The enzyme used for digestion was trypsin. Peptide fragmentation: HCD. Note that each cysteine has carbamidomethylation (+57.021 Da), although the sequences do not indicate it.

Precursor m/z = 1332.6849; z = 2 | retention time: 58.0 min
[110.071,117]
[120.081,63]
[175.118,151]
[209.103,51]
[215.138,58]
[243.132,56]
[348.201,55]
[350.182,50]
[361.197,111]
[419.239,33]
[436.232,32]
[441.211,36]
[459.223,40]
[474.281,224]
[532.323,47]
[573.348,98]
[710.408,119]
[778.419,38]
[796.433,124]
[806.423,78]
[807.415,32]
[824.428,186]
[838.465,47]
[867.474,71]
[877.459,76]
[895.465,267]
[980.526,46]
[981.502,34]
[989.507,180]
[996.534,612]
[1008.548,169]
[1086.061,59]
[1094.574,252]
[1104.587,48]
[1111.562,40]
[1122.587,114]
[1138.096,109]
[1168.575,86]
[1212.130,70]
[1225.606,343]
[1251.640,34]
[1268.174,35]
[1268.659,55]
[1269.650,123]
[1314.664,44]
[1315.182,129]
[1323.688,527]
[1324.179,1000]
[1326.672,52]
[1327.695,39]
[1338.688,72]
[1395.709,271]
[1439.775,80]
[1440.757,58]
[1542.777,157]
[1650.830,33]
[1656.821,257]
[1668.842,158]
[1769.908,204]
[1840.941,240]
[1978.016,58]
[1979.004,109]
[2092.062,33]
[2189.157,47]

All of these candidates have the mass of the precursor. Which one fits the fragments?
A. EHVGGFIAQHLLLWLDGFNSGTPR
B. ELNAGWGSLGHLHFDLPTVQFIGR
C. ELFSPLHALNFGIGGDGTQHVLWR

ELFSPLHALNFGIGGDGTQHVLWR, labeled C. The number of matched b and y ions is 2 for A, 3 for B and 30 for C.

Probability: 0.99
Assignments: Imm-H 110.071; Imm-F 120.081; y1 175.118; int HA 209.103; a2 215.138; b2 243.132; int PLH 348.201; y2 361.197; int PLHA 419.239; int HALN 436.232; b4-H2O 459.223; y3 474.281; int PLHAL 532.323; y4 573.348; y5 710.408; a7 796.433; b7-H2O 806.423; b7 824.428; y6 838.465; a8 867.474; b8-H2O 877.459; b8 895.465; y18++ 989.507; y8 996.534; b9 1008.548; y20-NH3++ 1086.061; y20++ 1094.574; b10-H2O 1104.587; y9 1111.562; b10 1122.587; y21++ 1138.096; y10 1168.575; y11 1225.606; b11-H2O 1251.640; y23++ 1268.174; b11 1269.650; prec-H2O++ 1323.688; prec-NH3++ 1324.179; b12 1326.672; y12 1338.688; y13 1395.709; b13 1439.775; y14 1542.777; b16-H2O 1650.830; y15 1656.821; b16 1668.842; y16 1769.908; y17 1840.941; y18 1978.016; y18 M+1 1979.004